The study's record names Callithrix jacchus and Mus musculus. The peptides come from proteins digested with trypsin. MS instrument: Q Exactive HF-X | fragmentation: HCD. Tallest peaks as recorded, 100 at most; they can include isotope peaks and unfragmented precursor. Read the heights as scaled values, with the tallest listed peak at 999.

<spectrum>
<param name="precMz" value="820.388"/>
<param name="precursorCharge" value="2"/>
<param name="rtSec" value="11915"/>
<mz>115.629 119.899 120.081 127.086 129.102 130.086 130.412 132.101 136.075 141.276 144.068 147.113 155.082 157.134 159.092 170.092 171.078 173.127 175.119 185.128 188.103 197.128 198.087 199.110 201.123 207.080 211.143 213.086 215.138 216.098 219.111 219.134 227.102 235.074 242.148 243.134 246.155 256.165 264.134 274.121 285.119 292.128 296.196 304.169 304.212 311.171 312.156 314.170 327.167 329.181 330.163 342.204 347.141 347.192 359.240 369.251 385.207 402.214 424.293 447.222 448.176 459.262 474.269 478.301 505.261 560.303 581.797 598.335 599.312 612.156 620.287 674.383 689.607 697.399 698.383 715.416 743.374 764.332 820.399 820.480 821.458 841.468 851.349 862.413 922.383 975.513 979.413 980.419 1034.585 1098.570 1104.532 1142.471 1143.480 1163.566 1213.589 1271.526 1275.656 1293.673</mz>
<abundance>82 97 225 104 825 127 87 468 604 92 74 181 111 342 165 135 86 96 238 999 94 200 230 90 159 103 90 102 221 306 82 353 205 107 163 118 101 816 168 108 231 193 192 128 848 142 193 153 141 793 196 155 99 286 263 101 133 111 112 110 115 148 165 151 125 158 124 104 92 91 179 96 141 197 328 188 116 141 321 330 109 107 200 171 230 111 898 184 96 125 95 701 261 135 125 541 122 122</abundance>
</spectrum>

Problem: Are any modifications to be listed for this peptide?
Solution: Yes, the peptide bears carboxymethylation on C10.

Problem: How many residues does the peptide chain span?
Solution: Number of residues: 15.

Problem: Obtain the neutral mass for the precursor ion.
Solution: Computed: 1638.761 Da. Method: (m/z − 1.00728) × 2.

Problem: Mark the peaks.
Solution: y1 at 175.119 | y2 at 246.155 | y3 at 359.240 | y4 at 474.269 | y6 at 764.332 | y7 at 851.349 | y8 at 922.383 | y9 at 979.413 | y10 at 1142.471 | y11 at 1271.526 | b2 at 185.128 | b3 at 256.165 | b4 at 369.251 | a2 at 157.134 | internal-GAS-18 at 198.087 | internal-GAS at 216.098 | internal-YGA at 292.128 | internal-ALE at 314.170 | immonium Y at 136.075 | y9 M+1 at 980.419 | y10 M+1 at 1143.480

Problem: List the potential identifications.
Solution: ALALEYGASC(cm)EDIAR (99%)

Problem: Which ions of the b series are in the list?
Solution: b2, b3 and b4.

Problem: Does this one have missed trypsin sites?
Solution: The peptide contains none.

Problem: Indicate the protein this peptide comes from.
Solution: Dihydrolipoyl dehydrogenase, mitochondrial (Dld, O08749, Mus musculus), residues 468 to 482 (not unique: other genes encoding it, 1).

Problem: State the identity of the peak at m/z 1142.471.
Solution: The ion at m/z 1142.471 is y10, corresponding to the last 10 residues (YGASCEDIAR), charge 1+.